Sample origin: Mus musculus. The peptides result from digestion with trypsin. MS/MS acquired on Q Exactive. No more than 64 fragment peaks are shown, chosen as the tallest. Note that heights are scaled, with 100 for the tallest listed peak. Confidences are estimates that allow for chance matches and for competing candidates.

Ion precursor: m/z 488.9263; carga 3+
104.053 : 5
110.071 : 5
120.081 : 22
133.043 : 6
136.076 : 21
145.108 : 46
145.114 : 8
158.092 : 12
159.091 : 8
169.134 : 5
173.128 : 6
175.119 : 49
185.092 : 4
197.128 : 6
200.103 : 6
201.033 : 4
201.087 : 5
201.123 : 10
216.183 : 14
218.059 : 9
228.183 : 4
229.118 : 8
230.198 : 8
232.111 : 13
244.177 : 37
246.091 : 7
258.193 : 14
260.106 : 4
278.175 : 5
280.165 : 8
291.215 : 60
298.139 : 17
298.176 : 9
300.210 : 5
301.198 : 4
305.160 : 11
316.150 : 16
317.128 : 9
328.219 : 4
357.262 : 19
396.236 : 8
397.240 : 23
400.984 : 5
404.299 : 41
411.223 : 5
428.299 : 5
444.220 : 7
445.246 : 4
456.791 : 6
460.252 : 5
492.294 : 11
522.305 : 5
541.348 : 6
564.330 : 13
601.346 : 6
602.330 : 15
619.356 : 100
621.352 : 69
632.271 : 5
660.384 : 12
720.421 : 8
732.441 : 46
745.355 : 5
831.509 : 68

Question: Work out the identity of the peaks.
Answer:
- 104.053: Imm-M
- 133.043: Imm-C(cam)
- 145.108: tag ion
- 201.123: a2
- 229.118: b2
- 291.215: y1
- 298.139: b3-H2O
- 316.150: b3
- 317.128: int MNA
- 396.236: y6 2+
- 404.299: y2
- 411.223: b4-H2O
- 564.330: y3
- 621.352: y4
- 720.421: y5
- 745.355: b7

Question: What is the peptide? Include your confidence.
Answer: IDSLMNAVGC(cam)LK(itraq4)
Confidence in the match: 99%

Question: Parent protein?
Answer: Outer dense fiber protein 2 (Odf2, A3KGV1), residues 127 to 138; the same sequence is also encoded elsewhere (other genes: 1).

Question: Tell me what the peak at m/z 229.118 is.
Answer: m/z 229.118 is labelled b2, which refers to the first 2 residues (ID), charge 1+.

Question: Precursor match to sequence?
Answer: Theoretical m/z 488.9272; mass error -1.9 ppm.

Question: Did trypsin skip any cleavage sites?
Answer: Zero.